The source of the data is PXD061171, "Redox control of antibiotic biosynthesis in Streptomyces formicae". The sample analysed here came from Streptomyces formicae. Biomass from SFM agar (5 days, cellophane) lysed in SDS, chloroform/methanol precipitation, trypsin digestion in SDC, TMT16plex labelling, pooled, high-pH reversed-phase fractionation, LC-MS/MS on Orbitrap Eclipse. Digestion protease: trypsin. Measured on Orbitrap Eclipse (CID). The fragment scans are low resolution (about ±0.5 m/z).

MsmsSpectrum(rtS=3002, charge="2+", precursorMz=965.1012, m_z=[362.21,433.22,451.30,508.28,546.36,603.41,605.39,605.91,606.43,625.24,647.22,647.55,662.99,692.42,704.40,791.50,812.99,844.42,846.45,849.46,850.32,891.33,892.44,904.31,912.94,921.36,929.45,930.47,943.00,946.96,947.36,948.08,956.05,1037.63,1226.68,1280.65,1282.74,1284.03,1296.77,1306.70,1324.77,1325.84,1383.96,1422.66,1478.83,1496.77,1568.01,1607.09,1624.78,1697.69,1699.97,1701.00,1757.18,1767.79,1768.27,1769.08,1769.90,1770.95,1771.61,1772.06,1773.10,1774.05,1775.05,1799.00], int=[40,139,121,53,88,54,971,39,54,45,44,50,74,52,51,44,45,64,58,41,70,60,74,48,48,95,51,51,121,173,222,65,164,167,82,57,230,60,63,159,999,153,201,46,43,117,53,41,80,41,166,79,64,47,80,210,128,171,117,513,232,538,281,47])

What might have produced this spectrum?
(tmtpro)-GALTGSTK(tmtpro)PGK(tmtpro) 0.99

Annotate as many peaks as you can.
| m/z | ion |
|---|---|
| 1324.77 | b8 |
| 605.39 | y3 |
| 1282.74 | y7 |
| 1383.96 | y8 |
| 1037.63 | y4 |
| 956.05 | prec-H2O++ |
| 1306.70 | b8-H2O |
| 1325.84 | b8 isotope |
| 433.22 | b2 |
| 451.30 | y1 |
| 1496.77 | y9 |
| 546.36 | b3 |
| 892.44 | b7 |
| 1296.77 | a8 |
| 508.28 | y2 |
| 1568.01 | y10 |
| 692.42 | y8++ |
| 704.40 | b5 |
| 647.55 | b4 |
| 791.50 | b6 |
| 1478.83 | b10 |
| 362.21 | b1 |

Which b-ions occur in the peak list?
b1, b2, b3, b4, b5, b6, b7, b8 and b10.

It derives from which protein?
Peptidase S8/S53 domain-containing protein (KY5_5080, A0A291QEW0), residues 475 to 485.